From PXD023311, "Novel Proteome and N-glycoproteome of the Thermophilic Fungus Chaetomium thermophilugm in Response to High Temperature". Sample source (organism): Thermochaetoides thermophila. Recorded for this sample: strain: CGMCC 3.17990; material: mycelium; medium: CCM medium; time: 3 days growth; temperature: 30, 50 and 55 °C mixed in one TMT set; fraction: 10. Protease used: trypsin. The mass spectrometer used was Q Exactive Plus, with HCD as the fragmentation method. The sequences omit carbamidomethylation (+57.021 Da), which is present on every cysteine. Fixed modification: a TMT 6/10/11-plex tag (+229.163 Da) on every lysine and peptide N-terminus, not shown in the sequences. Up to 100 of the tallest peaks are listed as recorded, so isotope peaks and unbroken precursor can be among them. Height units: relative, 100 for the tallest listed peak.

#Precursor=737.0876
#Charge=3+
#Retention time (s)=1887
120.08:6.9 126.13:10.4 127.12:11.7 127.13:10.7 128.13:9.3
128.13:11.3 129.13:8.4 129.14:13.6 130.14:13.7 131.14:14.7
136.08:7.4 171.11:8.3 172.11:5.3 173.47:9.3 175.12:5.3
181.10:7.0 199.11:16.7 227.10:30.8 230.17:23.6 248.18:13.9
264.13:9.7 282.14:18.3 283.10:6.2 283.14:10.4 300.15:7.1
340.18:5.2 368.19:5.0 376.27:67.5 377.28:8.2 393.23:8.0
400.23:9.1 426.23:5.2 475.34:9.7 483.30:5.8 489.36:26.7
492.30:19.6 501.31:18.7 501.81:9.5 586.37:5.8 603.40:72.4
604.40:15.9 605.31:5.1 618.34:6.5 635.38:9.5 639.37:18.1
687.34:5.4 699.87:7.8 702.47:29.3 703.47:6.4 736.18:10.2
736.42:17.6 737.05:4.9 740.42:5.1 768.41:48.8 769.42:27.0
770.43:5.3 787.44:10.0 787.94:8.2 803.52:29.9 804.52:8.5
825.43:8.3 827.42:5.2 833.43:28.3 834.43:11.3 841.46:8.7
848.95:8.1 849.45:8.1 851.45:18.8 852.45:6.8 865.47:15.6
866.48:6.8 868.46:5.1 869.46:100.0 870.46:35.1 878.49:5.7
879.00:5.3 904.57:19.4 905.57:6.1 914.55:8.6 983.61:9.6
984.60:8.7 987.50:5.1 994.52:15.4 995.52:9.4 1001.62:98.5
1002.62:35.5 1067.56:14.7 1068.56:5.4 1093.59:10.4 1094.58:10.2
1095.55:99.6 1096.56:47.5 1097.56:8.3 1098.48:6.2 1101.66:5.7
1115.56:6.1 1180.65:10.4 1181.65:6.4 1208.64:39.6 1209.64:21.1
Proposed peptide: YVFETPEIPTTVNLK (prob. 0.99)
Chemical formula: C98[13C]8H167N19[15N]2O29
Share of listed intensity explained: 78%
Cleavages seen: 13 of 14
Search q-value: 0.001
Protein: Putative acetoacetyl-CoA protein (CTHT_0029310, G0S843)
Residues: 610-624
Protein's organism: Chaetomium thermophilum
Observed mass: 2208.241 Da
Ions assigned:
120.08: immonium F
126.13: reporter
127.12: reporter
127.13: reporter
128.13: reporter
128.13: reporter
129.13: reporter
129.14: reporter
130.14: reporter
131.14: reporter
136.08: immonium Y
171.11: internal-TP-CO
181.10: internal-TP-H2O
199.11: internal-TP
227.10: internal-PE
230.17: whole tag
282.14: internal-PTT-H2O
300.15: internal-PTT
340.18: internal-PEI
376.27: y1
377.28: y1 M+1
393.23: b1
489.36: y2
492.30: b2
501.31: y7++
501.81: y7++ M+1
586.37: y3-NH3
603.40: y3
604.40: y3 M+1
639.37: b3
702.47: y4
703.47: y4 M+1
740.42: a4
768.41: b4
769.42: b4 M+1
770.43: b4 M+2
803.52: y5
804.52: y5 M+1
841.46: a5
851.45: b5-H2O
852.45: b5-H2O M+1
869.46: b5
870.46: b5 M+1
904.57: y6
905.57: y6 M+1
983.61: y7-H2O
984.60: y7-NH3
1001.62: y7
1002.62: y7 M+1
1067.56: a7
1068.56: a7 M+1
1095.55: b7
1096.56: b7 M+1
1097.56: b7 M+2
1180.65: a8
1181.65: a8 M+1
1208.64: b8
1209.64: b8 M+1
Another precursor seems to contribute: VM(ox)EIDPGQVETEFSIIR, 3+, precursor 736.72. Ions: y1 175.12, b3 605.31, b5 833.43, y7 865.47, b7 987.50, y8 994.52, y9 1093.59, b8 1115.56